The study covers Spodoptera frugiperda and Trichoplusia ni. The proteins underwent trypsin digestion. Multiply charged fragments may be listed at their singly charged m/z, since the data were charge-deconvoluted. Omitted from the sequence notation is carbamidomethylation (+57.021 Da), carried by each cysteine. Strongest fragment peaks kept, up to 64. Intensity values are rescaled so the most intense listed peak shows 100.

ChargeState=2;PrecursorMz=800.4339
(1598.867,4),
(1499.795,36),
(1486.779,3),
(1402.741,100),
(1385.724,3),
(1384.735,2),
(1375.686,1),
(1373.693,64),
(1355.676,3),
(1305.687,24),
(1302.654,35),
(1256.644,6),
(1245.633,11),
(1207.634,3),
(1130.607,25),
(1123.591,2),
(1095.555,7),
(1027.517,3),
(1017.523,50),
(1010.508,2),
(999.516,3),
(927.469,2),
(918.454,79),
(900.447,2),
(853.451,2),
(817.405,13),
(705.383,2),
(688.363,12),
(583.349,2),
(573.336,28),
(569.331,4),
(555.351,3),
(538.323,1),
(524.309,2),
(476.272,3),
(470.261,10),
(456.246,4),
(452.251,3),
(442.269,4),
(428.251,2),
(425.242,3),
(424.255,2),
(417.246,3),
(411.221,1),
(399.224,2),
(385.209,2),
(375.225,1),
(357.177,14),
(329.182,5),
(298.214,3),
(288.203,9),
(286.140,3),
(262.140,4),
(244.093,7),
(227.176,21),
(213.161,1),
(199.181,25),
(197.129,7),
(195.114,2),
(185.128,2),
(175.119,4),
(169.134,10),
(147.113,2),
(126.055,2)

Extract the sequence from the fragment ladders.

Charge 2+ and m/z 800.4339 put the neutral mass of the precursor at 1598.853 Da.

y series, read from the C-terminus, starting from water plus a proton (19.018):
y1 175.119: +156.101 = R
y2 288.203: +113.084 = L/I
y3 417.246: +129.043 = E
y? 573.336: +156.090 = a gap, perhaps R, or G + V
y? 688.363: +115.027 = D
y? 817.405: +129.042 = E
y? 918.454: +101.049 = T
y? 1017.523: +99.069 = V
y? 1130.607: +113.084 = L/I
y? 1245.633: +115.026 = D
y? 1302.654: +57.021 = G
y? 1373.693: +71.039 = A
y? 1486.779: +113.086 = L/I
Remainder from the last y ion to MH+: 113.08 = L/I

Reading the b ions from the N-terminus, with a proton (1.007) as the start:
b2 227.176: +226.169 = a mass that would fit L/I + L/I
b3 298.214: +71.038 = A
b5 470.261: +172.047 = a gap, perhaps D + G
b6 583.349: +113.088 = L/I

From these steps alone: LLAGDLVTED<156.090>ELR. Leu and Ile weigh the same, so both are written L.

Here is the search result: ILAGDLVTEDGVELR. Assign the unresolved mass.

- GV: calculated 156.090, observed 156.090
Total: 1598.852 Da calculated, 1598.853 Da from the precursor.

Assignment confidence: near certain
Assignments: y(1)+ (175.119), LA internal (185.128), a(2)+ (199.181), LV internal (213.161), b(2)+ (227.176), AGD internal (244.093), GDL internal (286.140), y(2)+ (288.203), b(3)+ (298.214), LAGD internal (357.177), GDLV internal (385.209), GVEL internal (399.224), y(3)+ (417.246), a(5)+ (442.269), b(5)-H2O+ (452.251), b(5)+ (470.261), a(6)+ (555.351), y(5)+ (573.336), b(6)+ (583.349), y(6)+ (688.363), y(7)+ (817.405), y(8)-H2O+ (900.447), y(8)+ (918.454), y(9)-H2O+ (999.516), y(9)+ (1017.523), y(10)+ (1130.607), y(11)+ (1245.633), y(12)+ (1302.654), y(13)-H2O+ (1355.676), y(13)+ (1373.693), y(14)+ (1486.779)